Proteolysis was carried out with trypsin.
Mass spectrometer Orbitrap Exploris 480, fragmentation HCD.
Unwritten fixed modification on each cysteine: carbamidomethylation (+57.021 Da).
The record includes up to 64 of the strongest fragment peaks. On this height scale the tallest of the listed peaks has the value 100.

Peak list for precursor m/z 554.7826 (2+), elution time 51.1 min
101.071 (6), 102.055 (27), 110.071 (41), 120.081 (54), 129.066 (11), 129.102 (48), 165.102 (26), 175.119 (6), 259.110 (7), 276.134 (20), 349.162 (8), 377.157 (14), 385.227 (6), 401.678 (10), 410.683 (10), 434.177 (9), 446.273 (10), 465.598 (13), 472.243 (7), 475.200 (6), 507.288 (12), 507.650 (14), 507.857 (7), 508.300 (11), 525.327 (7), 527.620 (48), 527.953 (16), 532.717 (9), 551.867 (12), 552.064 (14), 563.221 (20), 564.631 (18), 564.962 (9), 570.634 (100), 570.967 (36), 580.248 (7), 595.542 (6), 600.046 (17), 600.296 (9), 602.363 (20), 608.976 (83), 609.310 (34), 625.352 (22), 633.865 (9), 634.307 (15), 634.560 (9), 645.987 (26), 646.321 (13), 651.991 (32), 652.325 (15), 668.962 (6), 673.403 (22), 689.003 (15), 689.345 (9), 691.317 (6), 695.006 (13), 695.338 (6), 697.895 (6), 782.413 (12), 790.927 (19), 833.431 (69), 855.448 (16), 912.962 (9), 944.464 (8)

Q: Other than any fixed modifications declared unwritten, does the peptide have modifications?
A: No, none.

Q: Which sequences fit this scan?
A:
1) FQCAGVALSR [near certain]

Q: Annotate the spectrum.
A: {"101.071": "imm. Q", "120.081": "imm. F", "175.119": "y1", "259.110": "b2-17", "276.134": "b2", "446.273": "y4", "472.243": "y9-18^2", "602.363": "y6", "673.403": "y7", "833.431": "y8", "944.464": "y9-17"}

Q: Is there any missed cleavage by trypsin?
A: It has none.

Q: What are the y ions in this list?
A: y1, y4, y6, y7 and y8.

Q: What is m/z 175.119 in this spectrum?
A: The signal at m/z 175.119 corresponds to y1, namely the last residue (R), charge 1+.

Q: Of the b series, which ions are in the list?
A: b2.